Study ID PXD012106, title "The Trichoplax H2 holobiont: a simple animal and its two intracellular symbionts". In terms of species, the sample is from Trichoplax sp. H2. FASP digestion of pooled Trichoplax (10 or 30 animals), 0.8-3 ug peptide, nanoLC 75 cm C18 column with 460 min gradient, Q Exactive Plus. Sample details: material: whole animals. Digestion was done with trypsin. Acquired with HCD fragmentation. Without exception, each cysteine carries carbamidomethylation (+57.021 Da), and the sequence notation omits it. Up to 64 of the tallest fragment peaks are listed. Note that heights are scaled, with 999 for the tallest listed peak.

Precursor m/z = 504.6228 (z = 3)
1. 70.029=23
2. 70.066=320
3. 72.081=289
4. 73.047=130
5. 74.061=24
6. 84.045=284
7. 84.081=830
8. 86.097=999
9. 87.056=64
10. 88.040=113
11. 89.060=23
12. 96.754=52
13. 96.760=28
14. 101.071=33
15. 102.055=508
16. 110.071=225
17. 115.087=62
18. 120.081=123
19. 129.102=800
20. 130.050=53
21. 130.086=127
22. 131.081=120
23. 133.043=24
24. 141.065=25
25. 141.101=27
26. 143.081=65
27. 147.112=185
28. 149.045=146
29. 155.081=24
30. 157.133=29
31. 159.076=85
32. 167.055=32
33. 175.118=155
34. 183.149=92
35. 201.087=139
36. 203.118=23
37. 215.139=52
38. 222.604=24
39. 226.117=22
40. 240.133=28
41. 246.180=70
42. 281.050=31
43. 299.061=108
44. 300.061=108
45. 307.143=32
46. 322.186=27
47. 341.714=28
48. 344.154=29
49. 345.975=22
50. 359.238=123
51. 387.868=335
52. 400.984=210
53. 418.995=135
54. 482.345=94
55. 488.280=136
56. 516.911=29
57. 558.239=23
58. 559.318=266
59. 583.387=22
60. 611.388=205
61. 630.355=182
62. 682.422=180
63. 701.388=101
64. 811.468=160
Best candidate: RVILEAEAAAEAIR
Estimated confidence: 99%
PTMs: none
Theoretical neutral mass: 1510.8467 Da
Intensity explained: 43%
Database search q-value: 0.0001
Measured neutral mass: 1510.847 Da
Fragment assignments:
y(1) 175.118
y(3) 359.238
y(4) 488.280
y(5) 559.318
y(6) 630.355
y(7) 701.388
b(4) 482.345
b(5) 611.388
b(6) 682.422
b(6)^2 341.714
b(7) 811.468
b(2)-NH3^2 120.081
a(5) 583.387
immonium V 72.081
immonium E-H2O 84.045
immonium L/I 86.097
immonium E 102.055